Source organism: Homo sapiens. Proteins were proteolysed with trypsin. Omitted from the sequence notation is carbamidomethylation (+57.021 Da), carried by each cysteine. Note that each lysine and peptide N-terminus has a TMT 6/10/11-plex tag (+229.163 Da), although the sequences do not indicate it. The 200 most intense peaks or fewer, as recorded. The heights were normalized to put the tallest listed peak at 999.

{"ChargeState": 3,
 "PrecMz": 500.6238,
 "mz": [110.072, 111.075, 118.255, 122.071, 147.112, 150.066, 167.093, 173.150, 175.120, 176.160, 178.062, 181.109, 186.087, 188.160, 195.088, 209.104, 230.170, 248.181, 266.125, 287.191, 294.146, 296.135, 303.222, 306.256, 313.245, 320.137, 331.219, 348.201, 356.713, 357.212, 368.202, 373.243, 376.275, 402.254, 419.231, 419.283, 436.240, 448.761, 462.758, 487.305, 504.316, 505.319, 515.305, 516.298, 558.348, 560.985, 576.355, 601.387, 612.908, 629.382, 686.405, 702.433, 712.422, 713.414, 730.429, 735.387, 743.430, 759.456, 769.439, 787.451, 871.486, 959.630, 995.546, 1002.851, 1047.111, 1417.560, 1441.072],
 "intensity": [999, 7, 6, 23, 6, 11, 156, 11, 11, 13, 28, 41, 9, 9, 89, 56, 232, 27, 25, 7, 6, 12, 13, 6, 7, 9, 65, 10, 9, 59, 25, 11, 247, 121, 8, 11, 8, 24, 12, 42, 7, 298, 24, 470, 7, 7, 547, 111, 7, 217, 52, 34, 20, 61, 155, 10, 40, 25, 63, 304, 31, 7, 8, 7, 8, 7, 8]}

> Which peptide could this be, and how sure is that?
TANLTGHAEK
Match confidence: almost certain, 99%

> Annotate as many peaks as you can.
[(110.072, "imm H"), (111.075, "imm H iso1"), (167.093, "int(GH-CO)"), (181.109, "int(HA-CO)"), (186.087, "int(AN)"), (195.088, "int(GH)"), (209.104, "int(HA)"), (230.170, "tag ion"), (266.125, "int(GHA)"), (296.135, "int(TGH)"), (303.222, "a1"), (331.219, "b1"), (357.212, "y4^2+"), (376.275, "y1"), (402.254, "b2"), (462.758, "b7^2+"), (487.305, "y2-H2O"), (505.319, "y2"), (516.298, "b3"), (558.348, "y3-H2O"), (576.355, "y3"), (601.387, "a4"), (629.382, "b4"), (702.433, "a5"), (712.422, "b5-H2O"), (713.414, "y4"), (730.429, "b5"), (759.456, "a6"), (769.439, "b6-H2O"), (787.451, "b6"), (871.486, "y6"), (995.546, "b8")]